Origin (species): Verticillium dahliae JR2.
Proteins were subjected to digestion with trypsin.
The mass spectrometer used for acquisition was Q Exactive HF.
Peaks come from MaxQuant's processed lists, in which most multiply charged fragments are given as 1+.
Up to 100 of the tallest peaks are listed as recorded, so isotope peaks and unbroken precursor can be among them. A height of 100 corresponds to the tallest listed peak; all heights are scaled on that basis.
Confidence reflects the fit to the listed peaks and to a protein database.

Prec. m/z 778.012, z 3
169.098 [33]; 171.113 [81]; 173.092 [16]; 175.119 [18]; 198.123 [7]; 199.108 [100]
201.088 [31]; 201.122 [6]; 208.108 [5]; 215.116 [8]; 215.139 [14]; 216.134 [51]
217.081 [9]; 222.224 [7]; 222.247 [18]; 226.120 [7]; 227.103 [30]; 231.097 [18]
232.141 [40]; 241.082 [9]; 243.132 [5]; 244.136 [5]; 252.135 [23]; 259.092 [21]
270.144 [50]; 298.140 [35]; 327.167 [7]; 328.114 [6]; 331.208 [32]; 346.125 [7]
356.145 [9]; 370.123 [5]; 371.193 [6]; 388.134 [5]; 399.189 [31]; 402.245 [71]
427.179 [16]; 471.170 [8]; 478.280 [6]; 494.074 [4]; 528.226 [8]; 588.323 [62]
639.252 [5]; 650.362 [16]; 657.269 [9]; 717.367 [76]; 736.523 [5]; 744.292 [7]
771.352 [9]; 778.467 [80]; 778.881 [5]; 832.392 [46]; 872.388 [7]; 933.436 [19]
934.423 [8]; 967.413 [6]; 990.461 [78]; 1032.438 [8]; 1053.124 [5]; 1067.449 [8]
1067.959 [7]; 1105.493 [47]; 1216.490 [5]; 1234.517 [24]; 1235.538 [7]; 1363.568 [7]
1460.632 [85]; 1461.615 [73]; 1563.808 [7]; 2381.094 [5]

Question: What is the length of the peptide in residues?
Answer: It has 21 residues.

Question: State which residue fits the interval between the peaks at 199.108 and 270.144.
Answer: Between the peaks lies a gap of 71.036, matching alanine (A), for which the residue mass is 71.037.

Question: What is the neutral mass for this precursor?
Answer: Computed: 2331.014 Da. Method: (m/z − 1.00728) × 3.

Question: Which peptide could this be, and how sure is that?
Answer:
  TPAEEESKPEEDGTDEWAVGR	0.99

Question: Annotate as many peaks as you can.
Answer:
y(1)+	175.12
y(2)+	232.14
y(3)+	331.21
y(4)+	402.25
y(5)+	588.32
y(6)+	717.37
y(7)+	832.39
y(8)+	933.44
y(9)+	990.46
y(10)+	1105.49
y(11)+	1234.52
y(12)+	1363.57
y(13)+	1460.63
y(17)++	967.41
y(19)++	1067.45
b(2)+	199.11
b(3)+	270.14
b(4)+	399.19
b(5)+	528.23
b(6)+	657.27
b(7)+	744.29
b(8)+	872.39
y(2)-NH3+	215.12
b(3)-H2O+	252.14
b(6)-H2O+	639.25
a(2)+	171.11
a(4)+	371.19
int PA	169.10
int AE-CO	173.09
int SK-H2O	198.12
int AE	201.09
int SK	216.13
int ES	217.08
int PE	227.10
int EE-CO	231.10
int EE-H2O	241.08
int EE	259.09
int PAE	298.14
int EES-H2O	328.11
int EES	346.13
int PEE	356.15
int EEE-H2O	370.12
int EEE	388.13
int PAEE	427.18
int PEED	471.17
y(19)++ M+1	1067.96

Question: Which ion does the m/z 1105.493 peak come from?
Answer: The annotation at m/z 1105.493 is y(10)+, which stands for the last 10 residues (DGTDEWAVGR), charge 1+.

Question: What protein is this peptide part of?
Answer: FAM192A/Fyv6 N-terminal domain-containing protein (BJF96_g7663, A0A2J8FNQ9), residues 140 to 160.

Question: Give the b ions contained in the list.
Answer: b2, b3, b4, b5, b6, b7 and b8.

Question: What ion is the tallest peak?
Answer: That peak, m/z 199.108, is b(2)+: the first 2 residues (TP), charge 1+.